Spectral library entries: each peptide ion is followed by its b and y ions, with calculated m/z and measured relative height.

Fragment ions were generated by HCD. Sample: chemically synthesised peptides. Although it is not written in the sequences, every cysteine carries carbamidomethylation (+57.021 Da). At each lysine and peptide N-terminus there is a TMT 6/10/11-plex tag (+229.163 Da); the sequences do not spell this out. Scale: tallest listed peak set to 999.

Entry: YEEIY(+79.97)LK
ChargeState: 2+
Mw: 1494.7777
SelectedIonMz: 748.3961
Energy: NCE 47
Mz: [376.276,393.234,489.360,522.276,651.319,732.389,764.403,845.474,1007.432]
int: [999,480,230,619,819,130,260,40,60]
label: ["y1","b1","y2","b2","b3","y3","b4","y4","b5"]

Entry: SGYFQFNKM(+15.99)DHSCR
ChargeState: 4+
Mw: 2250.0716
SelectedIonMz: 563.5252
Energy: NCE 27
Mz: [175.119,280.124,335.150,337.637,374.224,393.525,411.155,422.182,431.539,480.562,523.248,537.287,572.271,589.784,610.640,639.650,646.805,674.267,684.355,692.994,715.895,720.340,784.369,812.414,821.303,846.926,857.903,959.482]
int: [71,178,36,36,95,59,59,166,83,155,36,999,48,214,83,24,476,95,464,24,71,535,107,262,59,48,24,24]
label: ["y1","y4++","y2","y5++","b2","y7+++","y6++","y3","y8+++","y9+++","y10+++","b3","y11+++","y7++","b11+++","b12+++","y8++","y5","b4","b13+++","b8++","y9++","y10++","b5","y6","b10++","y11++","b6"]

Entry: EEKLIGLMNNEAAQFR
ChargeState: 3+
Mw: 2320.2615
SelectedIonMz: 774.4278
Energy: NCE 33
Mz: [175.119,322.187,359.213,423.260,450.246,479.802,488.255,521.283,536.344,564.855,592.320,621.397,686.917,721.363,743.939,800.960,835.406,845.513,865.482,901.000,917.514,936.519,949.449,958.597,982.035,1000.548,1071.681,1074.082,1080.489,1128.703,1193.573,1250.595,1363.679]
int: [260,60,130,170,60,609,110,120,999,519,300,669,410,100,350,220,130,20,310,180,100,130,250,50,100,90,40,110,170,30,60,270,60]
label: ["y1","y2","b1","b3++","y3","b4++","b2","y4","b5++","b6++","y5","b7++","b8++","y6","b9++","b10++","y7","b3","b11++","b12++","y14++","b13++","y8","b4","y15++","b14++","b5","b15++","y9","b6","y10","y11","y12"]

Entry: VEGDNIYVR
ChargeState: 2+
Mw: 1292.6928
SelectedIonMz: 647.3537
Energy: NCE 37
Mz: [175.119,274.187,329.239,437.251,458.281,515.303,550.335,630.330,664.378,744.373,779.405,836.426,857.457,965.469,1020.520]
int: [849,80,270,90,230,50,50,629,779,999,40,280,629,320,280]
label: ["y1","y2","b1","y3","b2","b3","y4","b4","y5","b5","y6","y7","b6","y8","b7"]

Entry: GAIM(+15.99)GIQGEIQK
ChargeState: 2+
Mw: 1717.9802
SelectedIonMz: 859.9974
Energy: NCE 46
Mz: [287.192,358.229,376.276,471.313,504.334,617.418,675.370,746.461,803.482,931.541,1044.625,1101.646]
int: [529,999,350,410,230,130,50,30,90,30,10,20]
label: ["b1","b2","y1","b3","y2","y3","b5","y4","y5","y6","y7","y8"]

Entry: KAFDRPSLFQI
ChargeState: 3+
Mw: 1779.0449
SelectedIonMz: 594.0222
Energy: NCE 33
Mz: [132.102,260.160,294.218,329.736,403.270,460.784,538.834,630.877,687.419,704.398,760.953,824.982,860.499,1193.631]
int: [233,166,100,67,100,599,200,133,366,33,999,666,166,33]
label: ["y1","y2","b1++","b2++","b3++","b4++","b5++","b7++","b8++","y6","b9++","b10++","y7","y10"]

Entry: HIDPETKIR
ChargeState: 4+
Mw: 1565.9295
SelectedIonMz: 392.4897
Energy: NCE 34
Mz: [175.119,184.118,240.660,288.203,298.174,323.234,324.873,367.229,373.758,438.279,480.313,486.806,544.319,595.340,600.861]
int: [140,80,20,20,400,10,110,559,130,130,40,999,90,70,10]
label: ["y1","b1++","b2++","y2","b3++","y3++","y6+++","b1","y4++","y5++","b2","y6++","y7++","b3","y8++"]

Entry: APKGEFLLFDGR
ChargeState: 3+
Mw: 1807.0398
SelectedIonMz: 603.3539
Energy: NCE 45
Mz: [175.119,232.140,301.207,347.167,378.263,406.773,471.295,494.236,544.829,601.371,607.320,657.913,720.404,754.427,867.472,941.582,1053.536]
int: [210,999,200,190,20,20,290,50,220,120,30,20,20,30,20,10,20]
label: ["y1","y2","b1","y3","b3++","b4++","b5++","y4","b6++","b7++","y5","b8++","y6","y11++","y7","b5","y9"]

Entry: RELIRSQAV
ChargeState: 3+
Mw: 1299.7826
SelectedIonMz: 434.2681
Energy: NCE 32
Mz: [118.086,189.123,193.639,258.161,314.703,337.203,371.245,449.295,492.811,515.314,556.841,560.315,592.359,673.399,786.483,915.526]
int: [803,369,413,391,109,43,130,109,999,22,195,87,87,87,174,65]
label: ["y1","y2","b1++","b2++","b3++","y6++","b4++","b5++","b6++","b2","b7++","y5","b8++","y6","y7","y8"]

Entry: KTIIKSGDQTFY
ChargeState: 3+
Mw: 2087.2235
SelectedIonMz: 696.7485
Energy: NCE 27
Mz: [182.081,294.218,329.150,344.742,401.284,457.826,558.256,765.995,830.024,880.548,954.082,1174.594,1287.678]
int: [212,91,484,61,303,212,121,605,515,999,272,91,91]
label: ["y1","b1++","y2","b2++","b3++","b4++","y4","b8++","b9++","b10++","b11++","y8","y9"]